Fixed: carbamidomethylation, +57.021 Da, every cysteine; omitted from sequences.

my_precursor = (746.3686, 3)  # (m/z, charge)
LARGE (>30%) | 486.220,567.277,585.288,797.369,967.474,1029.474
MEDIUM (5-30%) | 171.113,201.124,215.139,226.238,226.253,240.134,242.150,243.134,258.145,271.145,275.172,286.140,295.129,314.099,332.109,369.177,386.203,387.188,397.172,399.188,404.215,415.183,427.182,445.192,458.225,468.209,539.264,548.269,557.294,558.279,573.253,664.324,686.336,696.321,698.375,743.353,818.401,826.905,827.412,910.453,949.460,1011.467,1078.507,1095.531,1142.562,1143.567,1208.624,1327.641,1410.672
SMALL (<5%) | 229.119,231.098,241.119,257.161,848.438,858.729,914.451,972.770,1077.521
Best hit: N[+0.9840]GLEAVIESDLQGLTEYEQK
Conf.: very high
PTMs: deamidation on N1; Molecular formula: C96H153N23O38; Residues the ladder does not order: N1-L3, Q19-K20
Explained peaks: GL internal 171.113, DL-CO internal 201.124, LT internal 215.139, DL internal 229.119, TE internal 231.098, LQ internal 242.150, LE internal 243.134, y2-H2O 257.161, a3 258.145, y2 275.172, b3 286.140, ESD-H2O internal 314.099, ESD internal 332.109, y3-H2O 386.203, y3-NH3 387.188, b4-H2O 397.172, y6^2 399.188, y3 404.215, b4 415.183, IESD internal 445.192, a5 458.225, b5-H2O 468.209, b5 486.220, y9-H2O^2 539.264, y9^2 548.269, a6 557.294, y4 567.277, b6 585.288, y5 696.321, b7 698.375, y6 797.369, y14^2 826.905, b8 827.412, y7 910.453, b9 914.451, y8-H2O 949.460, y8 967.474, b10-H2O 1011.467, b10 1029.474, y9-H2O 1077.521, y9-NH3 1078.507, y9 1095.531, b11 1142.562, b11+i 1143.567, y10 1208.624, b13 1327.641, y12 1410.672

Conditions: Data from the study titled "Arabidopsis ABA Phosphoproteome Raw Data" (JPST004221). The analysed material came from Arabidopsis thaliana. Sample conditions: strain: Col-0; genotype: wild type; material: shoot; treatment: abscisic acid (ABA); dose: 50 µM; time: 90 min; extract: phosphopeptide enrichment (HAMMOC). The peptides come from proteins digested with trypsin. The measurements used Q Exactive as the mass spectrometer and HCD for fragmentation.